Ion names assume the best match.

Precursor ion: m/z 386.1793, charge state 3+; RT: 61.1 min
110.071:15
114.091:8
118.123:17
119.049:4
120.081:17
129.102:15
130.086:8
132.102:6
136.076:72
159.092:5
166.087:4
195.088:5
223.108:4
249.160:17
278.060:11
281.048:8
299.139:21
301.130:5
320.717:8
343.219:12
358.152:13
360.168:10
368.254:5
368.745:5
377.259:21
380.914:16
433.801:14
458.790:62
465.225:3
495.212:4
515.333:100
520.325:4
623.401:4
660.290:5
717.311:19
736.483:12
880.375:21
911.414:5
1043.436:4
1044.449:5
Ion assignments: 166.087 y1; 223.108 y2; 360.168 y3; 660.290 y5; 717.311 y6; 880.375 y7; 1043.436 y8; 249.160 a2; 358.152 internal YGH; 495.212 internal GHYH; 110.071 imm. H; 120.081 imm. F; 136.076 imm. Y; 1044.449 y8+i
Interpretation: LYYGHYHGF (99%)
Elemental formula: C58H69N13O13
From protein: Ankyrin repeat domain-containing protein 10 (ANKRD10, Q9NXR5)
Residues: 372-380
Organism: Homo sapiens

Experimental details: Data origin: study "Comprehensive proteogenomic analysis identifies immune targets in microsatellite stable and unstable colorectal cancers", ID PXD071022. Organism(s): Homo sapiens. HLA class I immunopeptidomics of primary colorectal tumours was combined with matched RNA-seq. The aim was to find tumour-associated and aberrantly expressed tumour-specific antigens, and to test whether microsatellite-stable tumours are antigen poor compared with microsatellite-unstable ones. Each tumour gave one immunoprecipitation, injected twice. No protease step here; the peptides were measured undigested. The data come from Orbitrap Ascend.